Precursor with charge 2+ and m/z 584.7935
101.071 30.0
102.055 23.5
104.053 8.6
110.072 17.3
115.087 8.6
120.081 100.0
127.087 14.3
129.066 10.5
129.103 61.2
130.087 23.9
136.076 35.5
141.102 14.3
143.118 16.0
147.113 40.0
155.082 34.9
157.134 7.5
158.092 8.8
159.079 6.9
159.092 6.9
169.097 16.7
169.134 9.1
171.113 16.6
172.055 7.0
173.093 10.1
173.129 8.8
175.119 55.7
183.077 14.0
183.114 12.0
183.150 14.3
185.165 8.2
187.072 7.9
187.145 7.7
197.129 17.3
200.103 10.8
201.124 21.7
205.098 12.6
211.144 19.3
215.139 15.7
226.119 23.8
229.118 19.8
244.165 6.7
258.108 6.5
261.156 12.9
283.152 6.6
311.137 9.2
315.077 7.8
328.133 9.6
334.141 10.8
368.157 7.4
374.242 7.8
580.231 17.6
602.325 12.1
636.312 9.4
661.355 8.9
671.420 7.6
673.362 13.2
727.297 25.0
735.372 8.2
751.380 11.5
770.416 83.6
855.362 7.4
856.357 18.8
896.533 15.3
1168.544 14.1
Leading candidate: (ac)-MGPAPAGEQLR (confidence 99%)
Modified residues: acetylation on the N-terminus
Mass error: +1.5 ppm
Share of listed intensity explained: 22%
Bond coverage: 5 of 10
Taxon: Homo sapiens
Residues the ladder does not order: M1-P3, G7-L10
Peak annotations:
175.119,y1
602.325,y5
673.362,y6
770.416,y7
328.133,b3
158.092,y1-NH3
101.071,immonium Q
102.055,immonium E
104.053,immonium M

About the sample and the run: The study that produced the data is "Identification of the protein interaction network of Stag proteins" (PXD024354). Sampled organism(s): Homo sapiens. The sample: strain: HCT116 RAD21-mAID-mClover OsTIR1; material: chromatin-bound protein immunoprecipitate. The peptides result from digestion with trypsin. Instrument = Q Exactive. These are deconvoluted peaks, so an ion of higher charge, the precursor included, can appear at its 1+ m/z.